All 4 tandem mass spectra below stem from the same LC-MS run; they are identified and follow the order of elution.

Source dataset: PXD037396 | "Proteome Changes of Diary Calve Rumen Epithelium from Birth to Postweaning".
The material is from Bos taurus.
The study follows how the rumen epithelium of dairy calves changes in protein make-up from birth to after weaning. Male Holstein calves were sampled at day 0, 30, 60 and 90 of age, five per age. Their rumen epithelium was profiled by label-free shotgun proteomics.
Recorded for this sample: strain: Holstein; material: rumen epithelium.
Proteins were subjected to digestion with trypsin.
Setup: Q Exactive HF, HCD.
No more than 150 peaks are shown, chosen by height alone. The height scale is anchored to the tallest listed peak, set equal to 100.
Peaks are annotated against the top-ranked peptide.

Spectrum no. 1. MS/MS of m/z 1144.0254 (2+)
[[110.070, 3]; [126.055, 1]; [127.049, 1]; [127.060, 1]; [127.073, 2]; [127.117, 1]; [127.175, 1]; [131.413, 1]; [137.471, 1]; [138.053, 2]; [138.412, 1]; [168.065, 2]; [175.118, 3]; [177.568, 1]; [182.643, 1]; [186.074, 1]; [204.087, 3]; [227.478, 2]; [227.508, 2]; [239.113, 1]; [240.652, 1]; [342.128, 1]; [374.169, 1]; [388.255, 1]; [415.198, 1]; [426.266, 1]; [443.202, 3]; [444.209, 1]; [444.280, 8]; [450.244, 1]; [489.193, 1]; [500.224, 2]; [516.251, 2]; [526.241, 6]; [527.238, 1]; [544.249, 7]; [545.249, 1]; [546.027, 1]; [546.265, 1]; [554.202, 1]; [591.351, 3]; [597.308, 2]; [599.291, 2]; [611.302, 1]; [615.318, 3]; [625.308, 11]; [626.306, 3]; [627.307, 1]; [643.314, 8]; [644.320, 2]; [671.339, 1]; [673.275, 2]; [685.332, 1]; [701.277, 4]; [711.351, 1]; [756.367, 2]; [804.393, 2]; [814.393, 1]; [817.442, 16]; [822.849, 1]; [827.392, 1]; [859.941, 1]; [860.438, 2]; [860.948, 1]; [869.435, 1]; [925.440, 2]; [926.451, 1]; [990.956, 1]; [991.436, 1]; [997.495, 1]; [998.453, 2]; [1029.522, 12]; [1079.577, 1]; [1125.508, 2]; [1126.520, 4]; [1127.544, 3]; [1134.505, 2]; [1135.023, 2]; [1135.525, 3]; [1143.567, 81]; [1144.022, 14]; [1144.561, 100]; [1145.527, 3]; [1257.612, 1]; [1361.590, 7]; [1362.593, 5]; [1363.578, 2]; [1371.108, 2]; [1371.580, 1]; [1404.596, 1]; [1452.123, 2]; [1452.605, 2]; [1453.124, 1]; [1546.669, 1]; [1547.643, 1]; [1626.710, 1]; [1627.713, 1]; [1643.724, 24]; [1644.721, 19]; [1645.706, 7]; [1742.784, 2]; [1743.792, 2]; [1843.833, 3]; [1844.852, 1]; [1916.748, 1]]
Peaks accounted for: imm H 110.070 | y1 175.118 | internal-HT 239.113 | b4 443.202 | b4 M+1 444.209 | a5 516.251 | b5-H2O 526.241 | b5 544.249 | b5 M+1 545.249 | a6 615.318 | b6-H2O 625.308 | b6-H2O M+1 626.306 | b6-H2O M+2 627.307 | b6 643.314 | b6 M+1 644.320 | y6 804.393 | b9 925.440 | b9 M+1 926.451 | y17²⁺ 990.956 | prec-H2O²⁺ 1134.505 | y11 1361.590 | y11 M+1 1362.593 | y13 1546.669 | y14-NH3 1626.710 | y14-NH3 M+1 1627.713 | y14 1643.724 | y14 M+1 1644.721 | y15 1742.784 | y15 M+1 1743.792 | y16 1843.833 | y16 M+1 1844.852
Sequence: TGFHTVPGQPGC[Carbamidomethyl]QDINEC[Carbamidomethyl]LR isolated at M+1
Confidence: probable, 90%
Modifications: carbamidomethylation on C12 and carbamidomethylation on C18
Calculated mass: 2285.0317 Da
Share of listed intensity explained: 28%
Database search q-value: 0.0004
Stretches of unproven order: T1-F3, G8-Q9, P10-D14, I15-L19

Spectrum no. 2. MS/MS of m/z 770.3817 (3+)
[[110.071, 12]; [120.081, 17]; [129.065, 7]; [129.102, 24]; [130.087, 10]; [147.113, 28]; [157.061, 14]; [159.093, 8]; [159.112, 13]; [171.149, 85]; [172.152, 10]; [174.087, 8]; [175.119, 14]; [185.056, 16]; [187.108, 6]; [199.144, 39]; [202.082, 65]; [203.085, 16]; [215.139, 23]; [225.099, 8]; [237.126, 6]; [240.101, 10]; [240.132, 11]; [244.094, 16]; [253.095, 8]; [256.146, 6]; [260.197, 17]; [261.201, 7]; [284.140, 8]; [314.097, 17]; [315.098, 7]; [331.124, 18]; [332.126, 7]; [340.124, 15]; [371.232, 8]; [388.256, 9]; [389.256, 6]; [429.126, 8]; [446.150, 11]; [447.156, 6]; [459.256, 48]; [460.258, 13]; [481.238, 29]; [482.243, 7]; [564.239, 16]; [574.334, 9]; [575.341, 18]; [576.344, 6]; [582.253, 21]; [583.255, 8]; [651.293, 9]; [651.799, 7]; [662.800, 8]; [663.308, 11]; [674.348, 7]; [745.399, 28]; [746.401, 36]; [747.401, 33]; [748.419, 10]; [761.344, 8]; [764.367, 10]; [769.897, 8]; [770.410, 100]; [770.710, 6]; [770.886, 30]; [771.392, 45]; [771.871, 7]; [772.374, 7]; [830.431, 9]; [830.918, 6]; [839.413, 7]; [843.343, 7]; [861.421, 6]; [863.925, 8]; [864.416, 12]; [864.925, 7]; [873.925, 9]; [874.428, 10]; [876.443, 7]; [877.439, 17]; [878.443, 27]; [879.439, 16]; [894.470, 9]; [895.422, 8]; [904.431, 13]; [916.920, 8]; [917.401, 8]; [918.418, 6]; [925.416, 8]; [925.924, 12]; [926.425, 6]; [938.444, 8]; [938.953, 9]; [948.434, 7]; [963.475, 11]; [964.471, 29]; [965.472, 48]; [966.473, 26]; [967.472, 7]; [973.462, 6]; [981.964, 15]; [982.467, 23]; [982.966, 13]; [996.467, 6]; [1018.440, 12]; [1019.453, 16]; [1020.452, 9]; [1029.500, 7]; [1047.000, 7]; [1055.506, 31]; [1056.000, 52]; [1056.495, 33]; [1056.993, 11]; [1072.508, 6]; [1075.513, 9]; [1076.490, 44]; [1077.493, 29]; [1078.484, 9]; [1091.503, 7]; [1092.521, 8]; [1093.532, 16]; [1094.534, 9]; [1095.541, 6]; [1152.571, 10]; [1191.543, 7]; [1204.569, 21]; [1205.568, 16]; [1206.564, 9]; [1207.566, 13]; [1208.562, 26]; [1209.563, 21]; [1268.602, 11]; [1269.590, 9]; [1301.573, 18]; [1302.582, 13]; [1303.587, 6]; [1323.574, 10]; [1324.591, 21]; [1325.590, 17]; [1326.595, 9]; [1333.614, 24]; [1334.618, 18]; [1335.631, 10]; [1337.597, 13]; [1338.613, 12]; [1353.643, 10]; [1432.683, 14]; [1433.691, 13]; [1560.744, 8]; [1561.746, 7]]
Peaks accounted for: imm F 120.081 | a2 171.149 | a2 M+1 172.152 | y1 175.119 | b2 199.144 | y5 674.348 | prec-NH3³⁺ 764.367 | y15²⁺ 873.925 | y15²⁺ M+1 874.428 | b8 876.443 | b8 M+1 877.439 | y7 904.431 | y16²⁺ 938.444 | y16²⁺ M+1 938.953 | y17-NH3²⁺ 973.462 | y17²⁺ 981.964 | y17²⁺ M+1 982.467 | y17²⁺ M+2 982.966 | y8 1019.453 | y8 M+1 1020.452 | y18-NH3²⁺ 1047.000 | y18²⁺ 1055.506 | y18²⁺ M+1 1056.000 | y18²⁺ M+2 1056.495 | y18²⁺ M+3 1056.993 | y9 1076.490 | y9 M+1 1077.493 | y10 1204.569 | y10 M+1 1205.568 | y10 M+2 1206.564 | y10 M+3 1207.566 | y11 1333.614 | y11 M+1 1334.618 | y11 M+2 1335.631 | y12 1432.683 | y12 M+1 1433.691 | y13 1560.744 | y13 M+1 1561.746
Sequence: VVFSESVQVEKGDTEQEIER isolated at M+1
Confidence: secure, 99%
Modifications: none
Calculated mass: 2307.1230 Da
Share of listed intensity explained: 30%
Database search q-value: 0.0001
Stretches of unproven order: S6-V7, T14-E15, Q16-E19

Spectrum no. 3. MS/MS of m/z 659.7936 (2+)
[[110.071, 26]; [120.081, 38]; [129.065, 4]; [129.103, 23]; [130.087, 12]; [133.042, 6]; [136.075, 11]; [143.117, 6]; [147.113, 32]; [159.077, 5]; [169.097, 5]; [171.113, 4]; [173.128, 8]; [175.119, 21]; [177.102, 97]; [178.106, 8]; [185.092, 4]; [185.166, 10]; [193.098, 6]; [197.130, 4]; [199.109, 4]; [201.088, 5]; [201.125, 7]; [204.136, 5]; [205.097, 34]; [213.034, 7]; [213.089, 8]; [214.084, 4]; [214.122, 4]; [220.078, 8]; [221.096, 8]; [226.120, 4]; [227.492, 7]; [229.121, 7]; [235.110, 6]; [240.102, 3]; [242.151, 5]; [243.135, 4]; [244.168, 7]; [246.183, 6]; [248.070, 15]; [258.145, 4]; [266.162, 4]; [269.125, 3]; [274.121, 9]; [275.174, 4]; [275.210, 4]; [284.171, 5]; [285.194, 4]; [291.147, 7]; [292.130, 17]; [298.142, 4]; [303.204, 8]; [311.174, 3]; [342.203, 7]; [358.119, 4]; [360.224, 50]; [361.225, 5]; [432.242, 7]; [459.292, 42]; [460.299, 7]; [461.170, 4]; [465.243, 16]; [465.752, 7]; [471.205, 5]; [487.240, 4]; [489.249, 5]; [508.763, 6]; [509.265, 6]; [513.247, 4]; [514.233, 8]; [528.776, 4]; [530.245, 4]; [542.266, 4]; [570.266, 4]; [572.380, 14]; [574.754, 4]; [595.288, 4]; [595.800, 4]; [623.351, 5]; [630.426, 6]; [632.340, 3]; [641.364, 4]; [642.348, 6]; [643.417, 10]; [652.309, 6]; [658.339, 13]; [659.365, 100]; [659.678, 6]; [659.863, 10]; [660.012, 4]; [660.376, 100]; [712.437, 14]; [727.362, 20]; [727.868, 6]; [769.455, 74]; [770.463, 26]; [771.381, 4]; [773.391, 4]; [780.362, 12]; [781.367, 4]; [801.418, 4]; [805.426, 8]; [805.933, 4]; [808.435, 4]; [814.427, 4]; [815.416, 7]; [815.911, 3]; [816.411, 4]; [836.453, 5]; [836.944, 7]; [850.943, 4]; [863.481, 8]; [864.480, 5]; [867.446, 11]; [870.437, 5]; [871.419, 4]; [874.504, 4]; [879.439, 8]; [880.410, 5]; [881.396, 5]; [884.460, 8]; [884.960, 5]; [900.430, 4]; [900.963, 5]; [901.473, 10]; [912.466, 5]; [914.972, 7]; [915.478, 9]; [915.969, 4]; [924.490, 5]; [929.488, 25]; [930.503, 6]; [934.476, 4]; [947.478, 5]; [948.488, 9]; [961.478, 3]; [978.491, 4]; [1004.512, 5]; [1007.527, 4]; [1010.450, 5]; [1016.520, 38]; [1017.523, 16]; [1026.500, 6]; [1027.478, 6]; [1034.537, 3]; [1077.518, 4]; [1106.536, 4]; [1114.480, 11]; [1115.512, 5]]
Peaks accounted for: imm F 120.081 | y1-H2O 129.103 | y1-NH3 130.087 | imm C(cam) 133.042 | y1 147.113 | a2 177.102 | a2 M+1 178.106 | b2 205.097 | internal-SC[Carbamidomethyl]-CO 220.078 | internal-FS 235.110 | y2 246.183 | internal-SC[Carbamidomethyl] 248.070 | b3-H2O 274.121 | y3-H2O 285.194 | b3 292.130 | y3 303.204 | y4 360.224 | y4 M+1 361.225 | y5 459.292 | y5 M+1 460.299 | y10-H3PO4²⁺ 465.243 | y11-H3PO4²⁺ 508.763 | y11-H3PO4²⁺ M+1 509.265 | y10²⁺ 514.233 | y6 572.380 | y7 643.417 | y8-H3PO4 712.437 | y9-H3PO4 769.455 | y9-H3PO4 M+1 770.463 | y9 867.446 | y10-H3PO4 929.488 | y10-NH3 1010.450 | y11-H3PO4 1016.520 | y11-H3PO4 M+1 1017.523 | y10 1027.478 | y11 1114.480
Sequence: GFSC[Carbamidomethyl]GS[Phospho]AIVGGVK
Confidence: secure, 99%
Modifications: carbamidomethylation on C4 and phosphorylation on S6
Calculated mass: 1317.5788 Da
Share of listed intensity explained: 46%
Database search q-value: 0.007
Stretches of unproven order: G1-F2, G5-S6

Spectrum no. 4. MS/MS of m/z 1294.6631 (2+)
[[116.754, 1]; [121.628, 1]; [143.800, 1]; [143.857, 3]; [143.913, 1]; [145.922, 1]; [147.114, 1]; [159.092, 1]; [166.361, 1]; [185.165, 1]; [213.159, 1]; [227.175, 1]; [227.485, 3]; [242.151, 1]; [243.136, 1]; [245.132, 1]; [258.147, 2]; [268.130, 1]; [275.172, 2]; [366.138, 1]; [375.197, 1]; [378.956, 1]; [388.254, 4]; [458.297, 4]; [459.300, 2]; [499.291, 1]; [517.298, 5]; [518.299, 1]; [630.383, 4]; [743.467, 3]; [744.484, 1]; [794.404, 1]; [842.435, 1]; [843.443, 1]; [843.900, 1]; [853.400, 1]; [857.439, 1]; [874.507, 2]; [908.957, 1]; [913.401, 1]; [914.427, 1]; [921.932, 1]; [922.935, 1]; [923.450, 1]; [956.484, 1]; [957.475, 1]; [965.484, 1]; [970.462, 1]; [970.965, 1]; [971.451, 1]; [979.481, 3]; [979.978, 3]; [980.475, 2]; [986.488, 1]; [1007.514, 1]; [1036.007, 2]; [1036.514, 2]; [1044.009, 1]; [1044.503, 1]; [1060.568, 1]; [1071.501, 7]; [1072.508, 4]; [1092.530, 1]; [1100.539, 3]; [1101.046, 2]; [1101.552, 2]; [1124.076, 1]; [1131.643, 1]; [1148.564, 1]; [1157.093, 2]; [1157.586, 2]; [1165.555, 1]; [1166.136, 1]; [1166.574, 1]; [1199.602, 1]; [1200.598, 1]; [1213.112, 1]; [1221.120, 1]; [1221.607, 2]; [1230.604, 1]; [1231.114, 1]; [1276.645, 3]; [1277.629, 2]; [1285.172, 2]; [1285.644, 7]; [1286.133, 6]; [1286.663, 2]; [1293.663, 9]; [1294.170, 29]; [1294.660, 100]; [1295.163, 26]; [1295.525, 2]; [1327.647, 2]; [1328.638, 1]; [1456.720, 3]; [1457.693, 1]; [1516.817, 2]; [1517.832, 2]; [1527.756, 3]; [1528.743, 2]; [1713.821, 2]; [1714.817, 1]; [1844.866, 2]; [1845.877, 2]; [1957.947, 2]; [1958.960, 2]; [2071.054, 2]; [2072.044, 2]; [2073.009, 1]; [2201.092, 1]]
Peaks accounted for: y1 147.114 | imm W 159.092 | a2 185.165 | b2 213.159 | internal-LI 227.175 | internal-LQ 242.151 | internal-IE 243.136 | internal-ML 245.132 | y2-NH3 258.147 | y2 275.172 | y3 388.254 | y4-H2O 499.291 | y4 517.298 | y4 M+1 518.299 | y5 630.383 | y6 743.467 | b7 842.435 | b7 M+1 843.443 | y7 874.507 | b15-NH3²⁺ 914.427 | b15²⁺ 922.935 | b8 956.484 | b16-H2O²⁺ 970.462 | b16-H2O²⁺ M+1 970.965 | b16²⁺ 979.481 | b16²⁺ M+1 979.978 | b16²⁺ M+2 980.475 | y16-NH3²⁺ 1007.514 | b17²⁺ 1036.007 | b17²⁺ M+1 1036.514 | y8 1060.568 | b9 1071.501 | b9 M+1 1072.508 | b18²⁺ 1100.539 | b18²⁺ M+1 1101.046 | b18²⁺ M+2 1101.552 | y9 1131.643 | b19-NH3²⁺ 1148.564 | b19²⁺ 1157.093 | b19²⁺ M+1 1157.586 | b10 1199.602 | b10 M+1 1200.598 | b20²⁺ 1221.120 | prec-H2O²⁺ 1285.172 | prec-NH3²⁺ 1285.644 | prec²⁺ 1294.170 | b11 1327.647 | b12 1456.720 | y12 1516.817 | y12 M+1 1517.832 | b13 1527.756 | b14 1713.821 | b14 M+1 1714.817 | b15 1844.866 | b15 M+1 1845.877 | b16 1957.947 | b16 M+1 1958.960 | b17 2071.054 | b17 M+1 2072.044
Sequence: VIETNRENDKQEAWMLIELQK isolated at M+1
Confidence: secure, 99%
Modifications: none
Calculated mass: 2586.3112 Da
Share of listed intensity explained: 42%
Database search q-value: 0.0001
Stretches of unproven order: V1-I2, E3-E7